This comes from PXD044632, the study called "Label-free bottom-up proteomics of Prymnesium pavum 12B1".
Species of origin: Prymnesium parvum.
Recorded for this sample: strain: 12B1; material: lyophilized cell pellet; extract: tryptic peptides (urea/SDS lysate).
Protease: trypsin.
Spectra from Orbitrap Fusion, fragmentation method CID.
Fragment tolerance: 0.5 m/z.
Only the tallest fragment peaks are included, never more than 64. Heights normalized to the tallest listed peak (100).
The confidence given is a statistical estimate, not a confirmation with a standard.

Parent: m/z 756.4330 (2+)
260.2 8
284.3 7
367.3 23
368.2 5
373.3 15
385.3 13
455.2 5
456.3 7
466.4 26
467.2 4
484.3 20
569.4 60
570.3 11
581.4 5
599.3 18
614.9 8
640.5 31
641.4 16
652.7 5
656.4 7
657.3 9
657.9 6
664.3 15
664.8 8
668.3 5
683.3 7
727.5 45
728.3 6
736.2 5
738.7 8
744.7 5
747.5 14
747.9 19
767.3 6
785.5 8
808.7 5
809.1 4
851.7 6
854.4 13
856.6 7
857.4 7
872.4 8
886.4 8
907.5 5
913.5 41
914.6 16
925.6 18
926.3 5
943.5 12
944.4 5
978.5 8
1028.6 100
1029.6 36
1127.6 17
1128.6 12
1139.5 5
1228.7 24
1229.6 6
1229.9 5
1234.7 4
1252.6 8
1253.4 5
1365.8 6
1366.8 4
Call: LAVTVDGESAPVLLK
Match confidence: 0.99
Chemical formula: C68H118N16O22
Error: -6.1 ppm
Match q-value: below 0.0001
Protein: Uncharacterized protein (AB1Y20_004106, A0AB34J9A7)
Protein positions: 444-458
Protein's organism: Prymnesium parvum
Stretches of unproven order: L1-A2, P11-V12
Interpreted peaks:
- 260.2: y(2)
- 284.3: b(3)
- 367.3: b(4)-18
- 373.3: y(3)
- 385.3: b(4)
- 456.3: a(5)
- 466.4: b(5)-18
- 467.2: b(5)-18 isotope
- 484.3: b(5)
- 569.4: y(5)
- 570.3: y(5) isotope
- 581.4: b(6)-18
- 599.3: b(6)
- 614.9: y(12)^2
- 640.5: y(6)
- 641.4: y(6) isotope
- 656.4: b(7)
- 664.3: y(13)^2
- 727.5: y(7)
- 728.3: y(7) isotope
- 747.5: prec-18^2
- 767.3: b(8)-18
- 785.5: b(8)
- 854.4: b(9)-18
- 856.6: y(8)
- 872.4: b(9)
- 913.5: y(9)
- 914.6: y(9) isotope
- 925.6: b(10)-18
- 943.5: b(10)
- 944.4: b(10) isotope
- 1028.6: y(10)
- 1029.6: y(10) isotope
- 1127.6: y(11)
- 1128.6: y(11) isotope
- 1139.5: b(12)
- 1228.7: y(12)
- 1229.6: y(12) isotope
- 1234.7: b(13)-18
- 1252.6: b(13)
- 1253.4: b(13) isotope
- 1365.8: b(14)
- 1366.8: b(14) isotope